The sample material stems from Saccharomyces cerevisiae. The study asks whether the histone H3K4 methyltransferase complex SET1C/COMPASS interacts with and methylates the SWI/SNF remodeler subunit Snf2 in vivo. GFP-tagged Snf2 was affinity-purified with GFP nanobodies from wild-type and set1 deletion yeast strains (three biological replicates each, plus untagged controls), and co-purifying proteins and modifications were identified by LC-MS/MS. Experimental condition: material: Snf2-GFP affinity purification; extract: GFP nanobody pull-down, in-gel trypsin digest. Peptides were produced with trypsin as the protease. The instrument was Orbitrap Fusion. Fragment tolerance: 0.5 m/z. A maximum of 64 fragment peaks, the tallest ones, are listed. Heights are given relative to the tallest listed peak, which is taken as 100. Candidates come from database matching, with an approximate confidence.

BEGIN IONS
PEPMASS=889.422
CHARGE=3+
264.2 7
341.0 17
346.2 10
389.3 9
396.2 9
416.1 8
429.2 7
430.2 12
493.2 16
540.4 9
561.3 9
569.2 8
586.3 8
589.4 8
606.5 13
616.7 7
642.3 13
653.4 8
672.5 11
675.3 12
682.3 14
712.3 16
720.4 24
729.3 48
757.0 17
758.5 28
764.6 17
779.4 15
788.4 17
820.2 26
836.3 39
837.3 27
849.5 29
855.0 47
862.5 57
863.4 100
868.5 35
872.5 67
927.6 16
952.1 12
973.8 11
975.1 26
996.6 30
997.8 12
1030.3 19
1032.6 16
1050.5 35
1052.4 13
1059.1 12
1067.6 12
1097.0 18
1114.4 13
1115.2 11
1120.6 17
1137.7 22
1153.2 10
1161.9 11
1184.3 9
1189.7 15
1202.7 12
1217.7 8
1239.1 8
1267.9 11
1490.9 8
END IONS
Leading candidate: YIHLNE(cam)LLTNDESAFENLM(ox)GNR (doubtful); or YIHLNELLTND(cam)ESAFENLM(ox)GNR (doubtful); or YIH(cam)LNELLTNDESAFENLM(ox)GNR (doubtful); or (cam)-YIHLNELLTNDESAFENLM(ox)GNR (doubtful)
Measured neutral mass: 2665.244 Da
Marked peaks (top candidate): 264.2 = b4^2+ | 346.2 = y3 | 493.2 = y4 | 589.4 = y5-NH3 | 606.5 = y5 | 642.3 = y11^2+ | 720.4 = y6 | 757.0 = y13^2+ or b12^2+ | 836.3 = b14^2+ | 849.5 = y7 | 855.0 = y15-H2O^2+ | 996.6 = y8 | 997.8 = y8 M+1 | 1050.5 = y9-NH3 | 1067.6 = y9 | 1137.7 = b9-NH3 or y10-NH3 | 1189.7 = b20^2+